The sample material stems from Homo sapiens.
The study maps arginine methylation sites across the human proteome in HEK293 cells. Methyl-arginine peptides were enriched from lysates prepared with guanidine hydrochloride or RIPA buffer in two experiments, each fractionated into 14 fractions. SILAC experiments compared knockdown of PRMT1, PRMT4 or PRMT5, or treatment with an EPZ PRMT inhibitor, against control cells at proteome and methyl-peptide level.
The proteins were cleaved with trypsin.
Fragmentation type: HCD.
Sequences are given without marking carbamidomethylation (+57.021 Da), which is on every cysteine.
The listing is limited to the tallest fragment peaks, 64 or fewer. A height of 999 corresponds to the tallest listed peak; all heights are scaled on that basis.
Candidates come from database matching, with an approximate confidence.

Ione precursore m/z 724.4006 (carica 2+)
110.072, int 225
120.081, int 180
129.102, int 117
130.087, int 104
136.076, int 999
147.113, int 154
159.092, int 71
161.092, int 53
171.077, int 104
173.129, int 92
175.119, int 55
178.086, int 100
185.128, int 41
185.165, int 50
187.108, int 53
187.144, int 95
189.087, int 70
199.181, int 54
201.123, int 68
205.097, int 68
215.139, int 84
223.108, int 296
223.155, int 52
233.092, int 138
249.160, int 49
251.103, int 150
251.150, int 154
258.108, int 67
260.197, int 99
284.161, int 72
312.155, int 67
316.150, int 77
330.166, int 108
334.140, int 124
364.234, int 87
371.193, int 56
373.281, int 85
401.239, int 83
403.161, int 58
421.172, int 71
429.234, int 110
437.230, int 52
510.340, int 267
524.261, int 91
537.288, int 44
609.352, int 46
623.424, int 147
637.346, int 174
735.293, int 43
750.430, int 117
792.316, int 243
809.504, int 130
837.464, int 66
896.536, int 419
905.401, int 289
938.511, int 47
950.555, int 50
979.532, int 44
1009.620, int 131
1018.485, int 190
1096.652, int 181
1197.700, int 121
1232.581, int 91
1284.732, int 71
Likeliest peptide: YSTSLSWIHLLK - 99%
Mods: none; Formula: C69H106N16O18; Monoisotopic mass: 1446.7871 Da; Matched intensity: 62%; Protein: TBC1 domain family member 23 (TBC1D23, Q9NUY8); Protein positions: 122-133; Taxon: Homo sapiens
Interpreted peaks: immonium Y 136.08 | y7 896.54 | a2 223.11 | y4 510.34 | immonium H 110.07 | y9 1096.65 | y1 147.11 | internal IH 251.15 | b2 251.10 | y5 623.42 | b2-H2O 233.09 | y8 1009.62 | y6 809.50 | b3-H2O 334.14 | y10 1197.70 | y1-H2O 129.10 | y1-NH3 130.09 | internal ST-H2O 171.08 | y2 260.20 | internal SL-CO 173.13 | internal SWIH 524.26 | internal IHL 364.23 | y3 373.28 | b4-H2O 421.17 | immonium W 159.09 | y11 1284.73 | internal ST 189.09 | internal SL 201.12 | internal ST-CO 161.09 | internal IH-CO 223.16 | internal WIH 437.23